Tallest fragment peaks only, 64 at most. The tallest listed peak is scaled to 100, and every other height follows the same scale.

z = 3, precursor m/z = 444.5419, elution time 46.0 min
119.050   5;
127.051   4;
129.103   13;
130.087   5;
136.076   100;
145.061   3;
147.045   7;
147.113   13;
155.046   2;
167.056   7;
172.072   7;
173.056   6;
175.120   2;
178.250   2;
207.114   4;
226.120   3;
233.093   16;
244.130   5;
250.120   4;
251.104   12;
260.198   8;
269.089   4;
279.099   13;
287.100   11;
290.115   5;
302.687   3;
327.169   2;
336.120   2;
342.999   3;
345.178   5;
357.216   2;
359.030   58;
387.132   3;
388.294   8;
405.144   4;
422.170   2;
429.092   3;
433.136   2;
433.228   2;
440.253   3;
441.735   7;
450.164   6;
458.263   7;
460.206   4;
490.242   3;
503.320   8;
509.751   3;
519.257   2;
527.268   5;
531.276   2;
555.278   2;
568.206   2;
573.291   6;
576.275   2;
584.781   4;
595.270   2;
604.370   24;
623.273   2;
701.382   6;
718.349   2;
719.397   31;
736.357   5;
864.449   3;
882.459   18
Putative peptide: YDGNYDTDKIK
Confidence in the match: 99%
Molecular formula: C58H86N14O22 | Calculated mass: 1330.6041 Da | Mass error: -0.2 ppm | Explained intensity: 67% | Backbone bonds with an ion: 10 of 10 | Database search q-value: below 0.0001 | From protein: Protein disulfide-isomerase (pdi-3, G5ED07) | Location: 215-225 | Observed mass: 1330.604 Da
Fragment annotation: 136.076 -> immonium Y; 719.397 -> y6+; 604.370 -> y5+; 882.459 -> y7+; 279.099 -> b2+; 129.103 -> y1-H2O+; 147.113 -> y1+; 251.104 -> a2+; 287.100 -> DGN internal; 388.294 -> y3+; 503.320 -> y4+; 260.198 -> y2+; 458.263 -> TDKI internal; 172.072 -> GN internal; 441.735 -> y7++; 173.056 -> DG internal; 701.382 -> y6-H2O+; 450.164 -> b4+; 130.087 -> y1-NH3+; 244.130 -> DK internal; 527.268 -> y9++; 345.178 -> TDK internal; 584.781 -> y10++; 460.206 -> DTDK internal; 490.242 -> y8-NH3++; 864.449 -> y7-H2O+; 145.061 -> DG-CO internal; 302.687 -> y5++; 422.170 -> a4+; 357.216 -> DKI internal; 327.169 -> TDK-H2O internal; 433.136 -> b4-NH3+; 336.120 -> b3+

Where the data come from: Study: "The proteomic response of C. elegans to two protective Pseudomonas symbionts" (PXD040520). The biological source of the sample is Caenorhabditis elegans. Recorded for this sample: material: whole body; genotype: wild type; treatment: Pseudomonas lurida MYb11; time: 12 h post L4 (young adult); medium: peptone-free medium plates. The digesting enzyme was trypsin. Spectra were recorded on Orbitrap Fusion Lumos using HCD fragmentation.